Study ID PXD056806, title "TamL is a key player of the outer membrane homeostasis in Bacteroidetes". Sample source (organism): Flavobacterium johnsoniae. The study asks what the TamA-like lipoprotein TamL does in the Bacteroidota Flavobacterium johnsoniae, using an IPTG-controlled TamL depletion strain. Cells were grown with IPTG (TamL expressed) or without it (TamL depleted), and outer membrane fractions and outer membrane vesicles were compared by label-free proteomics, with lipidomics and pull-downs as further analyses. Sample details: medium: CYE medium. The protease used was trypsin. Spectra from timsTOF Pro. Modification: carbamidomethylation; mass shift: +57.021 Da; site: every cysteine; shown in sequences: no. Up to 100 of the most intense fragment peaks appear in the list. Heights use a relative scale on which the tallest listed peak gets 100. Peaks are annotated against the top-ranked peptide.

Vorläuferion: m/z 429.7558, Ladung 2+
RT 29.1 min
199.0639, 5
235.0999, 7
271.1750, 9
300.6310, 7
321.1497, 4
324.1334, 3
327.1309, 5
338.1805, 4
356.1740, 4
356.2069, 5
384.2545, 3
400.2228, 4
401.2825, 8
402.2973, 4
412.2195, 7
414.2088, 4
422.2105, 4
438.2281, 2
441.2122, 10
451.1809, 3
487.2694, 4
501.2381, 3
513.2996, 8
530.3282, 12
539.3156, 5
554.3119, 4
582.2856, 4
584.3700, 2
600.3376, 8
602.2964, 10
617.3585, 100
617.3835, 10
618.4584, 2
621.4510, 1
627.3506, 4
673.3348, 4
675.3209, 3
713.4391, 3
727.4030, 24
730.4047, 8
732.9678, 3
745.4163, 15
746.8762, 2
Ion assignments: 401.2825 (y3) | 530.3282 (y4) | 617.3585 (y5) | 745.4163 (y6) | 271.1750 (y2-17) | 384.2545 (y3-17) | 513.2996 (y4-17) | 600.3376 (y5-17) | 727.4030 (y6-18)
Match: LQSEILR
Reliability: 0.98
Modifications: none; Elemental formula: C37H67N11O12; Calculated monoisotopic mass: 857.4971 Da; Mass error: -0.0 ppm; Intensity explained: 55%; Backbone bonds with an ion: 4 of 6; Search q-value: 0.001; From protein: histidine kinase (SAMN05444388_11631, A0A1M5V7K2); Position in protein: 509-515; Protein's organism: Flavobacterium johnsoniae; Residues whose order the peaks leave open: I5-R7